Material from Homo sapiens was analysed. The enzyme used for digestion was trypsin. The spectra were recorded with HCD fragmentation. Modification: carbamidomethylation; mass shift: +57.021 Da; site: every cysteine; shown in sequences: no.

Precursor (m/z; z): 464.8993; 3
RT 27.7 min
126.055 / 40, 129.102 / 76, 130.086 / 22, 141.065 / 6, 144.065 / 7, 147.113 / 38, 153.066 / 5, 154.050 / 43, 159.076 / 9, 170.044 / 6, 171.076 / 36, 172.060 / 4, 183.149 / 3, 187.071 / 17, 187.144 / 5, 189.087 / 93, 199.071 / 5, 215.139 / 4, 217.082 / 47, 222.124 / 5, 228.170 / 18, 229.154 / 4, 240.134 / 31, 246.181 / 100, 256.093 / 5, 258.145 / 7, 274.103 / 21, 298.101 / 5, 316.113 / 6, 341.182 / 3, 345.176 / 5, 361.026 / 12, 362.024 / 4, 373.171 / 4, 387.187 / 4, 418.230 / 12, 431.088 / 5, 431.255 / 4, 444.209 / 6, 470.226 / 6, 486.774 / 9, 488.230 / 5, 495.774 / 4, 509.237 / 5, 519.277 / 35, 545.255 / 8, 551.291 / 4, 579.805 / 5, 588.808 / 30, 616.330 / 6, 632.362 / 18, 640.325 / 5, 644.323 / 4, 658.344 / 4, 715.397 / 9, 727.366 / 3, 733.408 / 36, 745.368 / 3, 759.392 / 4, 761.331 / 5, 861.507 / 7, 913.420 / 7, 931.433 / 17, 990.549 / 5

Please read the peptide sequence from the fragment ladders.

The precursor appears at m/z 464.8993 with charge 3+; its neutral mass is 1391.676 Da.

y ladder, read from the C-terminal end, beginning with water plus a proton (19.018):
y1 147.113: +128.095 = K
y2 246.181: +99.068 = V
y4 418.230: +172.049 = possibly D + G (order not shown)
y5 519.277: +101.047 = T
y6 632.362: +113.085 = L/I
y7 733.408: +101.046 = T
y8 861.507: +128.099 = K
y9 990.549: +129.042 = E
Last y ion to whole peptide (MH+): 402.13 = residues left unassigned

b series, N-terminal residue first, counted from a proton (1.007):
b2 217.082: +216.075 = possibly D + T, or E + S (order not shown)
b3 274.103: +57.021 = G
b ion 761.331: +487.228 = residues left unassigned

Between the cleavages of b 274.103 and y 990.549, by the precursor mass: 129.04 = E

So far the sequence reads [216.075]GEEKTLT[172.049]VK, with masses in place of the unread parts. Mass does not tell L from I, so L stands for either.

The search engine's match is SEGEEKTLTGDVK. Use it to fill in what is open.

The gap of 216.075 is SE, calculated 216.075.
The gap of 172.049 is GD, calculated 172.048.
Its calculated mass is 1391.678 Da, and the precursor gives 1391.676.

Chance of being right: 0.99
Assigned peaks: 147.113 (y(1)+), 246.181 (y(2)+), 418.230 (y(4)+), 519.277 (y(5)+), 632.362 (y(6)+), 733.408 (y(7)+), 861.507 (y(8)+), 431.255 (y(8)++), 990.549 (y(9)+), 495.774 (y(9)++), 588.808 (y(11)++), 217.082 (b(2)+), 274.103 (b(3)+), 761.331 (b(7)+), 488.230 (b(9)++), 129.102 (y(1)-H2O+), 130.086 (y(1)-NH3+), 228.170 (y(2)-H2O+), 229.154 (y(2)-NH3+), 715.397 (y(7)-H2O+), 486.774 (y(9)-H2O++), 551.291 (y(10)-H2O++), 579.805 (y(11)-H2O++), 644.323 (y(12)-H2O++), 199.071 (b(2)-H2O+), 256.093 (b(3)-H2O+), 189.087 (a(2)+), 141.065 (internal TG-H2O), 159.076 (internal TG), 187.071 (internal EG), 187.144 (internal TL-CO), 215.139 (internal TL), 240.134 (internal EK-H2O), 258.145 (internal EK), 298.101 (internal EGE-H2O), 316.113 (internal EGE), 373.171 (internal TGDV), 387.187 (internal EEK), 444.209 (internal GEEK)